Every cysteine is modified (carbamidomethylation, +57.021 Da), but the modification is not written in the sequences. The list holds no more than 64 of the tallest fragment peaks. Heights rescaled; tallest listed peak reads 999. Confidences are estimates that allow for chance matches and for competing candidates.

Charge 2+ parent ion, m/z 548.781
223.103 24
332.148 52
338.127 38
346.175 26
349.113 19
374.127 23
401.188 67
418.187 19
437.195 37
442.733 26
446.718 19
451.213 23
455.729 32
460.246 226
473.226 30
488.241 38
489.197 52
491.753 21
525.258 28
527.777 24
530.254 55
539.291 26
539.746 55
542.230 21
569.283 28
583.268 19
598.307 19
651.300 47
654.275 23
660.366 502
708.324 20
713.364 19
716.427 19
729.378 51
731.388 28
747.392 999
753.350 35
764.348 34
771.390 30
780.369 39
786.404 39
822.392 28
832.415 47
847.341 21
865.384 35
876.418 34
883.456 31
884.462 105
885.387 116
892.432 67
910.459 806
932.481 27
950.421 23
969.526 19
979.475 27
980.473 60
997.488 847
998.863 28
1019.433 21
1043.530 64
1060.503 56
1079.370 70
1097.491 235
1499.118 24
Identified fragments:
b4 437.195
y8-H2O++ 446.718
int(SYSL) 451.213
y8++ 455.729
y4 460.246
y5-NH3 530.254
y6 660.366
y7-H2O 729.378
y7 747.392
b8 822.392
y8-H2O 892.432
y8 910.459
y9-H2O 979.475
y9-NH3 980.473
y9 997.488
Likeliest peptide: VSYSLSGQQK - 0.99
Elemental formula: C47H77N13O17
Calculated monoisotopic mass: 1095.5560 Da
Matched intensity: 66%
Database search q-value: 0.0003
Species: Periconia digitata
Measured neutral mass: 1095.547 Da
Order not shown by the fragments: L5-S6, G7-Q8, Q9-K10

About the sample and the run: The biological source of the sample is Periconia digitata. Conditions of this sample: strain: Y3 (CNCM I-4278); material: mycelium. Proteolysis was carried out with trypsin. Spectra were acquired on timsTOF Pro.